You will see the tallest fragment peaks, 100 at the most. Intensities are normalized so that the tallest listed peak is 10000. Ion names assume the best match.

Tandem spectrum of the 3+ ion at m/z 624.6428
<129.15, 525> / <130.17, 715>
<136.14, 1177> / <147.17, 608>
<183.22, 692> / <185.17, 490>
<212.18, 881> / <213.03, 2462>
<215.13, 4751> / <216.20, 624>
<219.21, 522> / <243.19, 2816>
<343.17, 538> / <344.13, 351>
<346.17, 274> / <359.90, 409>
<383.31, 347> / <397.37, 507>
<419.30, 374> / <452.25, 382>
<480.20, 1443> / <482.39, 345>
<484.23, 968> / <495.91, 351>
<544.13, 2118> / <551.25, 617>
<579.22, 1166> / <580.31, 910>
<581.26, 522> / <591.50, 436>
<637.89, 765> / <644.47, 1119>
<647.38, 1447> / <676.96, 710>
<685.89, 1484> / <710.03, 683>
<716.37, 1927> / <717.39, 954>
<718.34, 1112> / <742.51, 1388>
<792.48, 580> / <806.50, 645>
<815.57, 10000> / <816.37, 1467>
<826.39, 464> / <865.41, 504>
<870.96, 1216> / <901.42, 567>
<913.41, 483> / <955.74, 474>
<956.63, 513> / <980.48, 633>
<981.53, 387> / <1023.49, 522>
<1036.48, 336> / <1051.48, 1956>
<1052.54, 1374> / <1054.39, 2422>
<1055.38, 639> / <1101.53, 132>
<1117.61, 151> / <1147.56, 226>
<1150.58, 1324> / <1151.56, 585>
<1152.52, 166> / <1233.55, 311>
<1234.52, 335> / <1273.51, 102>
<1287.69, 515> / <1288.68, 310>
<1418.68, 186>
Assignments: {"y14++": 815.57, "a2": 215.13, "b2 or y2-NH3": 243.19, "y14+++": 544.13, "y9": 1051.48, "b12-H2O++": 685.89, "y5": 647.38, "y9 M+1": 1052.54, "y10": 1150.58, "y15-H2O++": 870.96, "Imm-Y": 136.14, "y11++": 644.47, "y6": 718.34, "y4": 484.23, "y12++": 710.03, "y8": 980.48, "y1": 147.17, "y10 M+1": 1151.56, "y1-H2O": 129.15, "y11": 1287.69, "y3": 397.37, "y7": 865.41, "y8 M+1": 981.53, "y11 M+1": 1288.68, "y12": 1418.68}
Peptide candidates:
  IEPNMHVAS(+27.99)FAYSHIK (confidence 90%)
Elemental formula: C85H126N22O24S; Monoisotopic mass: 1870.9036 Da; Explained intensity: 55%; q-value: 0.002; Order not shown by the fragments: I1-E2, P3-N4, H14-I15

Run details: The material is from Danio rerio. The sample: material: extracellular vesicles. The digestion used trypsin. The mass spectrometer used was LTQ Orbitrap, with HCD as the fragmentation method. Fragment tolerance: 0.5 m/z.